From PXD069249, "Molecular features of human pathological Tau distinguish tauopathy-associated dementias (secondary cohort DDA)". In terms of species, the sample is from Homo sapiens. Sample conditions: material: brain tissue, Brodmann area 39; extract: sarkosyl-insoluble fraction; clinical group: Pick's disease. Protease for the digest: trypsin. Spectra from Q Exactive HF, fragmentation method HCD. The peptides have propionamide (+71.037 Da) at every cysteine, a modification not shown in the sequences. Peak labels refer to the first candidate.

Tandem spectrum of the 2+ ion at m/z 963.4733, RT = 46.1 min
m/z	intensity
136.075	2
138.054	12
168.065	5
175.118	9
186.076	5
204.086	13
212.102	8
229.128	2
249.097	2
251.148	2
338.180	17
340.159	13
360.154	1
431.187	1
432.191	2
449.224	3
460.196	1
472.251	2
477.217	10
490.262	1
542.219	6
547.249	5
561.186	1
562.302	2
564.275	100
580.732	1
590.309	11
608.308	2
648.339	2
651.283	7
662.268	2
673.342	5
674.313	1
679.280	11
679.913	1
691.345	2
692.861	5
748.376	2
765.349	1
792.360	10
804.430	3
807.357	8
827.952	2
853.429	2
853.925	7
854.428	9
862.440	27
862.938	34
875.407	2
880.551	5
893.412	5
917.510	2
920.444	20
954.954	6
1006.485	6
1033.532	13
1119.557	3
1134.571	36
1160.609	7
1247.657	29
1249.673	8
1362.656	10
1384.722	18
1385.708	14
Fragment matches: 175.118 -> y1 +R, 338.180 -> y2 +Y, 564.275 -> y4 +PE, 807.357 -> y6 +QD, 920.444 -> y7 +I, 1033.532 -> y8 +I, 1134.571 -> y9 +T, 1384.722 -> y11 +HL, 692.861 -> y11^2, 862.440 -> y14^2 +PNQ, 542.219 -> b5, 679.280 -> b6 +H, 792.360 -> b7 +L, 893.412 -> b8 +T, 1006.485 -> b9 +I, 1362.656 -> b12 +IQD, 547.249 -> y4-NH3, 662.268 -> y5-NH3, 748.376 -> y12-NH3^2, 853.429 -> y14-H2O^2, 853.925 -> y14-NH3^2, 875.407 -> b8-H2O, 651.283 -> a6, 954.954 -> prec-NH3^2, 212.102 -> int PN, 251.148 -> int HL, 340.159 -> int PNQ, 477.217 -> int PNQH, 691.345 -> int PNQHLT, 136.075 -> immonium Y, 854.428 -> y14-NH3^2 isotope, 862.938 -> y14^2 isotope
Best hit: SDPNQHLTIIQDPEYR (99%)
PTMs: none
Mass error: +2.1 ppm
Matched intensity: 73%
Taxon: Homo sapiens
Measured neutral mass: 1924.932 Da
Order not shown by the fragments: S1-D2, P3-Q5, Q11-D12, P13-E14